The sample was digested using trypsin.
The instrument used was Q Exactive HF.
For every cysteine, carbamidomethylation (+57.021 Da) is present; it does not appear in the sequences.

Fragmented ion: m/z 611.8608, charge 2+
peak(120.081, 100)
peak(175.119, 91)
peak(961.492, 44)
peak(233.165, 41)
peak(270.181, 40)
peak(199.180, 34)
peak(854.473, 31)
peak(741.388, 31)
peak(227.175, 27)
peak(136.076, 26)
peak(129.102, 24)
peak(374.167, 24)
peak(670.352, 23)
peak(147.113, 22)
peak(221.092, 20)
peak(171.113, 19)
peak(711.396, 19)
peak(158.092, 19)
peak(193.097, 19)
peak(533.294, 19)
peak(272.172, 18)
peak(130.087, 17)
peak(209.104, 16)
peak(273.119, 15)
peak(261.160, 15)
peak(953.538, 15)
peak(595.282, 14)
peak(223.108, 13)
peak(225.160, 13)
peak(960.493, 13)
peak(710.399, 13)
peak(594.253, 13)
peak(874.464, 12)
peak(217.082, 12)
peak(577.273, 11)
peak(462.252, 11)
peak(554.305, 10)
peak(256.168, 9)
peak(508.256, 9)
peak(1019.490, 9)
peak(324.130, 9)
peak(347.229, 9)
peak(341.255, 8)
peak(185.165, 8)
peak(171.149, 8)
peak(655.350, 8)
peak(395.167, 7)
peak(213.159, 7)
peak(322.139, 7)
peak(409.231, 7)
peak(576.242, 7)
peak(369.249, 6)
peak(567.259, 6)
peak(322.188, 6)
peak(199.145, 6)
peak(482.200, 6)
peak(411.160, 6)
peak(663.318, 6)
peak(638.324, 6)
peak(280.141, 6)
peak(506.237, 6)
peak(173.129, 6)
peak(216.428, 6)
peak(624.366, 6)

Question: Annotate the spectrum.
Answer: 147.113 = y1 | 347.229 = y3 | 462.252 = y4 | 533.294 = y5 | 670.352 = y6 | 741.388 = y7 | 854.473 = y8 | 953.538 = y9 | 171.113 = b2 | 270.181 = b3 | 369.249 = b4 | 129.102 = y1-H2O | 130.087 = y1-NH3 | 341.255 = a4 | 256.168 = int GVV | 280.141 = int AHA | 322.188 = int LAH | 324.130 = int HAD | 395.167 = int AHAD | 411.160 = int HADS

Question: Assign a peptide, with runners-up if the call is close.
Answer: LGVVLAHADSIK - 0.99

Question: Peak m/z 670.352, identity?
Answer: m/z 670.352 is assigned as y6, that is, the last 6 residues (HADSIK), charge 1+.

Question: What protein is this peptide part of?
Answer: Formate-dependent phosphoribosylglycinamide formyltransferase (purT, B4F1Q4, Proteus mirabilis), residues 364 to 375.

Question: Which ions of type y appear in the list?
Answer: y1, y3, y4, y5, y6, y7, y8 and y9.

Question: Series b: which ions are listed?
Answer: b2, b3 and b4.